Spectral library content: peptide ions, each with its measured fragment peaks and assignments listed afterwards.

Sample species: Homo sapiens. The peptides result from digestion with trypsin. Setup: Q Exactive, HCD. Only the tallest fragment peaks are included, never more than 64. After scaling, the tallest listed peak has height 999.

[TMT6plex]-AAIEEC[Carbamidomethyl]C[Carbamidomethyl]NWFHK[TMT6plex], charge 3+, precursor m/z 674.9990
	120.0809 <96> (immonium F)
	133.0429 <190> (immonium C(cam))
	136.0756 <82>
	159.0915 <294> (immonium W)
	173.1493 <54>
	175.1188 <84>
	178.0644 <46>
	183.1490 <75>
	186.1526 <52>
	188.1594 <46>
	211.1440 <54>
	230.1699 <999> (intact tag)
	248.1804 <357>
	257.1706 <189> (y2 2+)
	273.2121 <59> (a1)
	274.1869 <86>
	275.0801 <46> (internal-C[Carbamidomethyl]N)
	301.2072 <101> (b1)
	313.2431 <42>
	315.2591 <50>
	343.2540 <129>
	372.2440 <212> (b2)
	375.2719 <45>
	376.2752 <728> (y1)
	442.3231 <120>
	447.3124 <86>
	451.7844 <92>
	457.3329 <50> (a3)
	458.1987 <47>
	485.3284 <240> (b3)
	509.2969 <114>
	513.3342 <444> (y2)
	539.3387 <141>
	545.3131 <56>
	560.3966 <103>
	582.0472 <46>
	582.2993 <47>
	601.4008 <49>
	602.3282 <45>
	614.3704 <316> (b4)
	615.4005 <176>
	642.3947 <57> (y3-H2O)
	642.8882 <44>
	658.3971 <293>
	660.4022 <257> (y3)
	664.9307 <119>
	682.3434 <85>
	715.4199 <50> (a5)
	733.4584 <42>
	743.4141 <290> (b5)
	775.7297 <46>
	812.4389 <50>
	846.4800 <45> (y4)
	857.4288 <56>
	860.2656 <42>
	862.4734 <64>
	875.4503 <60> (a6)
	903.4429 <115> (b6)
	972.4642 <42>
	1035.4761 <41> (a7)
	1063.4722 <53> (b7)
	1149.5221 <45> (a8)
	1177.5155 <142> (b8)
	1337.6025 <44>
Match confidence: 99%

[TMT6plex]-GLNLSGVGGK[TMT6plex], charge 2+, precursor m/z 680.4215
	120.0809 <90>
	133.0429 <37>
	136.0757 <179>
	173.1496 <73>
	175.1190 <128>
	175.1562 <28>
	176.1594 <35>
	183.1127 <26> (internal-LS-H2O)
	186.1530 <25>
	188.1597 <87>
	195.0766 <28>
	201.1234 <25> (internal-LS)
	228.1347 <34> (internal-LN)
	230.1701 <999> (intact tag)
	248.1806 <332>
	259.1969 <58> (a1)
	287.1917 <311> (b1)
	301.2070 <25>
	339.2341 <29>
	343.2538 <33>
	348.7396 <94>
	367.2273 <53> (y6 2+)
	370.7351 <90>
	372.2803 <156> (a2)
	376.2756 <301> (y1)
	384.7312 <109>
	400.2751 <142> (b2)
	414.2920 <24>
	433.2975 <95> (y2)
	447.3132 <90>
	473.3302 <30>
	486.3229 <35> (a3)
	490.3181 <300> (y3)
	514.3195 <386> (b3)
	530.3511 <61>
	567.3480 <85>
	589.3884 <101> (y4)
	595.3215 <27>
	599.4072 <136> (a4)
	613.3086 <25>
	627.4047 <128> (b4)
	631.3973 <28>
	646.4102 <159> (y5)
	648.4250 <71>
	671.9121 <59> (precursor-NH3 2+)
	714.4332 <146> (b5)
	733.4419 <224> (y6)
	771.4577 <159> (b6)
	781.9435 <32>
	797.3809 <29>
	842.5278 <61> (a7)
	846.5257 <84> (y7)
	868.4437 <26>
	870.5256 <121> (b7)
	927.5436 <36> (b8)
	960.5660 <81> (y8)
	967.5074 <30>
	1002.5789 <27>
	1130.6766 <35>
	1184.6899 <53>
	1186.6942 <30>
	1187.6903 <35>
	1201.7078 <73>
	1202.7092 <330>
Match confidence: 99%

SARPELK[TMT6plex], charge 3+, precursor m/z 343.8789
	157.1089 <23>
	158.0924 <146> (b3 2+)
	159.0764 <37> (b2)
	175.1190 <226>
	188.1595 <30>
	193.6392 <30>
	199.1082 <86>
	199.6520 <134>
	204.0444 <31>
	211.1190 <179>
	227.1031 <67>
	228.1452 <126>
	230.1702 <399> (intact tag)
	246.1558 <76>
	248.1807 <555>
	254.1610 <107>
	270.6481 <75>
	274.1873 <159>
	287.1828 <29> (a3)
	297.1672 <41> (b3-H2O)
	309.2058 <20>
	315.1778 <269> (b3)
	321.7158 <21>
	322.7280 <20>
	330.7260 <101>
	331.2537 <25>
	335.7131 <29>
	355.2086 <43>
	358.2304 <35> (y4 2+)
	359.2422 <22>
	366.7178 <389>
	369.2452 <39>
	375.2725 <29>
	376.2755 <999> (y1)
	378.2596 <65>
	385.2193 <22>
	392.2358 <30>
	403.2302 <139>
	412.2315 <33> (b4)
	413.2733 <25>
	426.2458 <118>
	427.7704 <75> (y5-NH3 2+)
	436.2803 <110> (y5 2+)
	440.3187 <23>
	443.2832 <20>
	449.6066 <19>
	454.2398 <28> (internal-ARPE)
	461.9481 <20>
	468.3141 <31>
	471.3563 <22>
	471.7999 <117> (y6 2+)
	485.2555 <88>
	489.3600 <243> (y2)
	490.4928 <21>
	507.2832 <19>
	513.2787 <396> (a5)
	540.2893 <35>
	541.2730 <348> (b5)
	575.3018 <25>
	600.3929 <75> (y3-H2O)
	618.4005 <35> (y3)
	715.4578 <158> (y4)
	786.4723 <41>
	788.4736 <26>
Match confidence: 99%

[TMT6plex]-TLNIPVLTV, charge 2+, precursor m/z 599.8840
	120.0808 <35>
	136.0756 <13>
	169.1336 <151> (internal-PV-CO)
	173.1285 <62>
	176.1600 <10>
	183.1127 <17>
	187.1441 <75> (internal-LT-CO)
	197.1288 <141> (internal-PV)
	201.1238 <40> (y2-H2O)
	215.1392 <101> (internal-LT)
	219.1340 <209> (y2)
	229.1181 <19>
	230.1700 <105> (intact tag)
	248.1806 <17>
	279.6759 <13>
	310.2123 <31> (internal-IPV)
	314.2083 <66> (y3-H2O)
	331.2179 <111> (b1)
	336.2173 <37>
	370.7463 <13>
	376.2762 <35>
	384.7444 <14>
	400.2762 <11>
	409.2908 <10>
	411.2617 <10> (internal-PVLT)
	416.3076 <14> (a2)
	444.3022 <160> (b2)
	514.3187 <11>
	530.3503 <87> (a3)
	540.3335 <12> (b3-H2O)
	557.3425 <36>
	558.2986 <13>
	558.3447 <999> (b3)
	558.3903 <18>
	610.4153 <12>
	643.4340 <310> (a4)
	670.4263 <17>
	671.4290 <958> (b4)
	768.4818 <86> (b5)
	777.5940 <13>
	822.5311 <13>
	839.5547 <96> (a6)
	867.5511 <240> (b6)
	953.6491 <12>
	980.6327 <29> (b7)
	1223.9224 <11>
Match confidence: 99%

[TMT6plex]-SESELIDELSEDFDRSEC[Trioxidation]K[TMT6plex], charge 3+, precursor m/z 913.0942
	120.0811 <17> (immonium F)
	217.0823 <21> (internal-ES)
	229.1183 <19> (internal-ID)
	229.1665 <17>
	230.1703 <323> (intact tag)
	245.0769 <33> (internal-DE)
	248.1807 <33>
	313.2439 <57>
	317.2025 <35> (b1)
	331.2546 <23>
	345.1868 <18>
	359.2485 <22> (y1-NH3)
	373.1828 <24> (internal-RSE)
	375.2725 <59>
	376.2758 <999> (y1)
	409.2394 <19>
	416.2256 <42>
	418.2494 <27> (a2)
	419.2032 <18> (internal-FDR)
	445.2976 <50>
	446.2451 <76> (b2)
	473.3284 <18>
	509.2578 <20> (y2-H2O)
	527.2702 <62> (y2)
	533.2773 <43> (b3)
	607.2840 <22>
	634.3246 <55> (a4)
	635.2784 <30>
	638.3011 <20> (y3-H2O)
	662.3199 <262> (b4)
	678.3208 <34>
	743.3464 <18> (y4)
	747.4112 <35> (a5)
	750.3064 <26>
	774.3998 <17>
	775.4041 <285> (b5)
	860.4918 <17> (a6)
	870.4350 <25>
	879.7697 <20>
	885.7724 <60>
	888.4893 <96> (b6)
	899.4487 <20> (y5)
	966.3808 <21>
	983.9753 <17>
	997.9750 <50> (b15 2+)
	1003.5143 <237> (b7)
	1009.4214 <17>
	1014.4696 <17> (y6)
	1027.4899 <31>
	1092.0122 <88>
	1097.0020 <31> (b17-H2O 2+)
	1106.0121 <120> (b17 2+)
	1118.5219 <40>
	1127.5310 <155>
	1132.5575 <122> (b8)
	1140.5206 <42>
	1161.5403 <19> (y7)
	1245.6396 <44> (b9)
	1251.5541 <20>
	1276.5709 <17> (y8)
	1492.6447 <20> (y10)
	1576.7451 <45> (b12)
	1577.7683 <17>
	1838.8418 <25> (b14)
Match confidence: 90%